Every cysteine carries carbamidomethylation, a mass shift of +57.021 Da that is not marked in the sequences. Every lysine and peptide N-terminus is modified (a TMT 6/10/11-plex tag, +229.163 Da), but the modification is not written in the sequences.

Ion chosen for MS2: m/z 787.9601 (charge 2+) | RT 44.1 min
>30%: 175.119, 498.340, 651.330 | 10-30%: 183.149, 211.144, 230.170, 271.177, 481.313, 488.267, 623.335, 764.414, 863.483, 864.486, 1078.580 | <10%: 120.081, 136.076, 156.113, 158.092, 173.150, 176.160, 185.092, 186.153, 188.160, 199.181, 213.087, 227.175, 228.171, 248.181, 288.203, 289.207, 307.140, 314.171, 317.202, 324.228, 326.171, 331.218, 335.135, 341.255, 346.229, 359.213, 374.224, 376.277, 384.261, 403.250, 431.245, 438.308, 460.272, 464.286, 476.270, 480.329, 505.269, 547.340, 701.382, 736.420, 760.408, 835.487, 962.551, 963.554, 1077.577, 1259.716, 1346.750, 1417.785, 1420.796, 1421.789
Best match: SGGGYIVVDPILR [very high, 99%]
Modified residues: only the fixed ones | Bonds covered: 11 of 12 | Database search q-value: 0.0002 | Protein match: Glycogen debranching enzyme (Agl, A6HVA9) | Protein positions: 102-114 | Measured neutral mass: 1573.906 Da
Marked peaks: 498.340 is y4, 175.119 is y1, 651.330 is b5, 230.170 is cleaved tag, 183.149 is internal-PI-28, 764.414 is b6, 623.335 is a5, 271.177 is y2-17, 488.267 is b4, 211.144 is internal-PI, 481.313 is y4-17, 864.486 is b7 M+1, 863.483 is b7, 1077.577 is b9, 317.202 is b1, 736.420 is a6, 289.207 is a1, 158.092 is y1-17, 288.203 is y2, 324.228 is internal-PIL, 431.245 is b3, 136.076 is imm. Y, 460.272 is a4, 384.261 is y3-17, 374.224 is b2, 480.329 is y4-18, 199.181 is internal-IL-28, 403.250 is a3, 185.092 is internal-DP-28, 835.487 is a7, 962.551 is b8, 346.229 is a2, 227.175 is internal-IL, 314.171 is internal-VVD, 213.087 is internal-DP, 326.171 is internal-DPI, 335.135 is internal-GGGY

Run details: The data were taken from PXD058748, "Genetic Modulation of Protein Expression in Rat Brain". The biological material was derived from Rattus norvegicus. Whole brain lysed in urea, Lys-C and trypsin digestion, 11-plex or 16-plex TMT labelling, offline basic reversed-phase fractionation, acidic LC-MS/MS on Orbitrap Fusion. Proteins were subjected to digestion with trypsin. Instrument used: Orbitrap Fusion. Fragmentation used: HCD.